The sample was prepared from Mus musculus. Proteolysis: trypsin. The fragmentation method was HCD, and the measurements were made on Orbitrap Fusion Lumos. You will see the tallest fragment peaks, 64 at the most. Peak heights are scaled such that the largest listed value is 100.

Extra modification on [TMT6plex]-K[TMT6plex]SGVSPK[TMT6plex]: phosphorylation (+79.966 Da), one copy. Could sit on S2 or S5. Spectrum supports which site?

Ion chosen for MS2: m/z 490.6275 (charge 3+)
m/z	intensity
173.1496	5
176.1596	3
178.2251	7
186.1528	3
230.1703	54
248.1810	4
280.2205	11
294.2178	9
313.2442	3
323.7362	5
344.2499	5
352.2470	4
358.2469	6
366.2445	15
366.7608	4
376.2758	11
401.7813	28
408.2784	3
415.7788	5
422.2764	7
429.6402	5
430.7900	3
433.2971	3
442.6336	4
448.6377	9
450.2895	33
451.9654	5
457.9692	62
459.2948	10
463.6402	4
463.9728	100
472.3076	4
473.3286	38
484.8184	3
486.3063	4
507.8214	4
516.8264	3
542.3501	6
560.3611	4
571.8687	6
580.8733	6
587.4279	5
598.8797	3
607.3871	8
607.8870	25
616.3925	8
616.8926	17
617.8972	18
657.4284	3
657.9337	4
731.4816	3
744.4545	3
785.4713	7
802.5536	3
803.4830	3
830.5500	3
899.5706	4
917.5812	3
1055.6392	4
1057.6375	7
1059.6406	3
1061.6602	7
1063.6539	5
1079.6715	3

A fit to b3++ at 366.2445, b4++ at 415.7788 and b4 at 830.5500 is obtained with S5 and not with S2. So it is S5: [TMT6plex]-K[TMT6plex]SGVS[Phospho]PK[TMT6plex].

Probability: 99%
Peak identities: y1 at 376.2758 | y2 at 473.3286 | b1 at 587.4279 | b1++ at 294.2178 | b3 at 731.4816 | b3++ at 366.2445 | b4 at 830.5500 | b4++ at 415.7788 | y3-H3PO4 at 542.3501 | y6-H3PO4 at 785.4713 | b2-NH3 at 657.4284 | b5-H3PO4 at 899.5706 | b5-H3PO4++ at 450.2895 | a4 at 802.5536 | parent-H3PO4+++ at 457.9692 | intact tag at 230.1703